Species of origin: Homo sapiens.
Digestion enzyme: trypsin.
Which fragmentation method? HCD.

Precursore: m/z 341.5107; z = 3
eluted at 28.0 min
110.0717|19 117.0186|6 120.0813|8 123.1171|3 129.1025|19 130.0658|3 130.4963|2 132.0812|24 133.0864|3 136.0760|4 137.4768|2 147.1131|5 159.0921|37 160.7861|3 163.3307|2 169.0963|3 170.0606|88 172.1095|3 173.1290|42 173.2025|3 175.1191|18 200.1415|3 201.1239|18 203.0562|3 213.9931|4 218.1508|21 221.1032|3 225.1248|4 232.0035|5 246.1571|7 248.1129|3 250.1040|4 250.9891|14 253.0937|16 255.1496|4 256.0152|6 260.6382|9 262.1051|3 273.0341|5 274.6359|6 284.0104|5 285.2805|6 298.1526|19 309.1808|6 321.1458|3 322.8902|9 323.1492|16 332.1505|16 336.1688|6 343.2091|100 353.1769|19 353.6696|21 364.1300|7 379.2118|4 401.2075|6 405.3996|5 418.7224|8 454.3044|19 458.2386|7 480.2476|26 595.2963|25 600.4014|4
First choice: WLQHDPAR [very high]
Modified residues: none; Theoretical neutral mass: 1021.5094 Da; Precursor mass error: +0.9 ppm; Intensity explained: 40%; Protein: Kelch-like protein 26 (KLHL26, Q53HC5); Taxon: Homo sapiens; Neutral mass: 1021.510 Da
Fragment matches:
110.0717|19 [immonium H] 117.0186|6 [unknown] 120.0813|8 [unknown] 123.1171|3 [unknown] 129.1025|19 [unknown] 130.0658|3 [unknown] 130.4963|2 [unknown] 132.0812|24 [unknown] 133.0864|3 [unknown] 136.0760|4 [unknown] 137.4768|2 [unknown] 147.1131|5 [unknown] 159.0921|37 [immonium W] 160.7861|3 [unknown] 163.3307|2 [unknown] 169.0963|3 [unknown] 170.0606|88 [unknown] 172.1095|3 [y3 2+] 173.1290|42 [unknown] 173.2025|3 [unknown] 175.1191|18 [y1] 200.1415|3 [unknown] 201.1239|18 [unknown] 203.0562|3 [unknown] 213.9931|4 [unknown] 218.1508|21 [unknown] 221.1032|3 [unknown] 225.1248|4 [unknown] 232.0035|5 [unknown] 246.1571|7 [y2] 248.1129|3 [unknown] 250.1040|4 [unknown] 250.9891|14 [unknown] 253.0937|16 [unknown] 255.1496|4 [unknown] 256.0152|6 [unknown] 260.6382|9 [unknown] 262.1051|3 [unknown] 273.0341|5 [unknown] 274.6359|6 [b4-NH3 2+] 284.0104|5 [unknown] 285.2805|6 [unknown] 298.1526|19 [y5 2+] 309.1808|6 [unknown] 321.1458|3 [unknown] 322.8902|9 [unknown] 323.1492|16 [unknown] 332.1505|16 [b5-NH3 2+] 336.1688|6 [unknown] 343.2091|100 [y3] 353.1769|19 [y6-H2O 2+] 353.6696|21 [y6-NH3 2+] 364.1300|7 [unknown] 379.2118|4 [int(LQH)] 401.2075|6 [unknown] 405.3996|5 [unknown] 418.7224|8 [y7 2+] 454.3044|19 [unknown] 458.2386|7 [y4] 480.2476|26 [unknown] 595.2963|25 [y5] 600.4014|4 [unknown]